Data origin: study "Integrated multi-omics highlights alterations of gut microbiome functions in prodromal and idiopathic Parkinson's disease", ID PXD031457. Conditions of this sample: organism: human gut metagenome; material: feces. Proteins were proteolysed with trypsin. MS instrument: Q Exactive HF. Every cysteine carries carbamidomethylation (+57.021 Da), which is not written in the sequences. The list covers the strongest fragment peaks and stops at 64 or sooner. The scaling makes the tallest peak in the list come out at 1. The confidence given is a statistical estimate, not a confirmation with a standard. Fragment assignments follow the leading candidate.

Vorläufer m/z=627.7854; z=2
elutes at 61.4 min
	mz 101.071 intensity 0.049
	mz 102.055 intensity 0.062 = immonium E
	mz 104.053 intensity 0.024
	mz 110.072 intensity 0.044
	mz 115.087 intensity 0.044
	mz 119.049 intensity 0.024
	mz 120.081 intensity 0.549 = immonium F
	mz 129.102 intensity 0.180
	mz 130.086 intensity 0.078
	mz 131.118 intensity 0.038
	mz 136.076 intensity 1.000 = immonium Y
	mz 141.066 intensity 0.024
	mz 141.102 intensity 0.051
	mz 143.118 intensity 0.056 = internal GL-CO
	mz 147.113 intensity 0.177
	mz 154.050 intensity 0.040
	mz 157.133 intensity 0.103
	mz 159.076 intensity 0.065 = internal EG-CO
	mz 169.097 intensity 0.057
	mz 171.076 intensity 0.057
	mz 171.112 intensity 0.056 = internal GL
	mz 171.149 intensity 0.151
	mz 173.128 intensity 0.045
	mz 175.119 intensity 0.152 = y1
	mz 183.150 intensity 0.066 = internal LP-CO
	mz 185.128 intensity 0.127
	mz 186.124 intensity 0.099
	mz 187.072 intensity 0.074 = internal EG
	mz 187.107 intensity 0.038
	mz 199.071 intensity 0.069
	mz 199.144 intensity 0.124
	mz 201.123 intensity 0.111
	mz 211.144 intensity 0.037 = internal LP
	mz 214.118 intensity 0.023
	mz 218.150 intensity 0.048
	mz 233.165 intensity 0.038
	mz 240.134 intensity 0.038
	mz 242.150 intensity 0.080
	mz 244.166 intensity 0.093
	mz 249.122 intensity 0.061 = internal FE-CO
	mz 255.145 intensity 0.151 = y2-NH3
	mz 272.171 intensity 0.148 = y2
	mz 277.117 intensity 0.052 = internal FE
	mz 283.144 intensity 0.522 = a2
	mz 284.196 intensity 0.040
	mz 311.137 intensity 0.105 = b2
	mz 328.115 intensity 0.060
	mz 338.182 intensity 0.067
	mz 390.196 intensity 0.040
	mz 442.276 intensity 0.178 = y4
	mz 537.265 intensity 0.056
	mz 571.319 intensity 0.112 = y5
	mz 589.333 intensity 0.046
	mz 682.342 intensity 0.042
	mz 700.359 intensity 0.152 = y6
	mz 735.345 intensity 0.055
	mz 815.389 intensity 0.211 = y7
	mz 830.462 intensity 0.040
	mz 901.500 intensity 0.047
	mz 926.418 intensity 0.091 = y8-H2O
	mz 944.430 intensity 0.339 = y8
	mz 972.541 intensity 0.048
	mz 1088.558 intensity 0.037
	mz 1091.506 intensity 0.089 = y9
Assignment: YFEDEEGLPR (prob. 0.99)
Mods: none
Chemical formula: C56H79N13O20
Theoretical neutral mass: 1253.5564 Da
Explained intensity: 62%
Cleavages seen: 8 of 9
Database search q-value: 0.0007
Neutral mass: 1253.556 Da